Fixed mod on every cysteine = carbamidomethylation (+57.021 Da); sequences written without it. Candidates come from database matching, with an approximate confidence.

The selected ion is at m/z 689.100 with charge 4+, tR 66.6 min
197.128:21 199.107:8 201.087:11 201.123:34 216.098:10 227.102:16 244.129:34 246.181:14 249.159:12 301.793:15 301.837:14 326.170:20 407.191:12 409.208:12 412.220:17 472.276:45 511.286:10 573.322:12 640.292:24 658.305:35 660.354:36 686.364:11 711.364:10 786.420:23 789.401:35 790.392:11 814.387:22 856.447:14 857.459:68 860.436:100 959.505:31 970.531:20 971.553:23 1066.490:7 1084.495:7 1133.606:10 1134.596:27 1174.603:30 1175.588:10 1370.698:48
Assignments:
246.181 y2
472.276 y4
573.322 y5
660.354 y6
789.401 y7
860.436 y8
959.505 y9
1174.603 y11
1370.698 y13
201.123 b2
658.305 b7
1175.588 y23-NH3++
640.292 b7-H2O
1066.490 b11-H2O
197.128 int. PV
199.107 int. TP
201.087 int. AE
216.098 int. SQ
227.102 int. EP
326.170 int. EPV
412.220 int. PVSQ
511.286 int. PVSQV
Top candidate: TVADAAEPVETVAEPVSQVAESTPEVK (confidence 0.90)
Formula: C118H193N29O46; Calculated monoisotopic mass: 2752.3654 Da; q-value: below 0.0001; From protein: Uncharacterized protein (SMACR_03978, A0A8S9A0S3); Measured neutral mass: 2752.371 Da; Residues the ladder does not order: T1-V2, A3-E7, P8-E14, P15-V16, S17-Q18, P24-E25, V26-K27

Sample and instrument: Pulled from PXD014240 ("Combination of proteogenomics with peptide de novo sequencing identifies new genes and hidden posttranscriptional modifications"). The analysed material came from Sordaria macrospora. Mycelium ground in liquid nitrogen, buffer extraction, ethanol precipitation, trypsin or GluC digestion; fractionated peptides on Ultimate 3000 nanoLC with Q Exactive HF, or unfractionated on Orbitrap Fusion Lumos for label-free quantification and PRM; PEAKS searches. Sample conditions: strain: R19027 (wild type); genotype: wild type; genome: PRJNA391581; material: mycelium; time: 7 days; medium: BMM liquid medium; method: trypsin digestion, pH 8. Protease: trypsin.